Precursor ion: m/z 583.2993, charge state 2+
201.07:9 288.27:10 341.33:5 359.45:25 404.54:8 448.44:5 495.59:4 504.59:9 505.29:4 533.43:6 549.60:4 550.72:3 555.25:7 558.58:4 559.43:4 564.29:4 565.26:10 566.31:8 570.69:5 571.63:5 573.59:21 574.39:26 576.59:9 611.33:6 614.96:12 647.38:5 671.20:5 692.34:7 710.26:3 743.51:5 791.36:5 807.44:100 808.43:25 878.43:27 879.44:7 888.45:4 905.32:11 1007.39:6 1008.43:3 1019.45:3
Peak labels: [(448.44, "y4+"), (611.33, "y5+"), (710.26, "y6+"), (807.44, "y7+"), (878.43, "y8+"), (1007.39, "y9+"), (504.59, "y9++"), (288.27, "b3+"), (359.45, "b4+"), (555.25, "b6+"), (888.45, "b9+"), (1019.45, "b10+"), (692.34, "y6-H2O+"), (341.33, "b4-H2O+"), (574.39, "prec-H2O++"), (808.43, "y7+ M+1"), (879.44, "y8+ M+1"), (1008.43, "y9+ M+1")]
Putative IDs:
  TGEAPVYGLMK, 99%
Molecular formula: C52H84N12O16S | Error: -0.7 ppm | Share of listed intensity explained: 65% | Backbone bonds with an ion: 8 of 10 | Protein: Uncharacterized protein (BEMITA_LOCUS4185, A0A9P0G4B5) | Protein's organism: Bemisia tabaci | Measured neutral mass: 1164.584 Da | Order not fixed by the main ion series: T1-G2, G8-L9

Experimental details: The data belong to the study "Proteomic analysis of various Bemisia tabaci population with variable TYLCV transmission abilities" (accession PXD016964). The sample analysed here came from Bemisia tabaci. Recorded for this sample: material: whole adult insects; medium: cotton seedlings. Proteolytic enzyme: trypsin. Note that the instrument was LTQ Orbitrap Velos. MS2 resolution: low (0.5 m/z tolerance).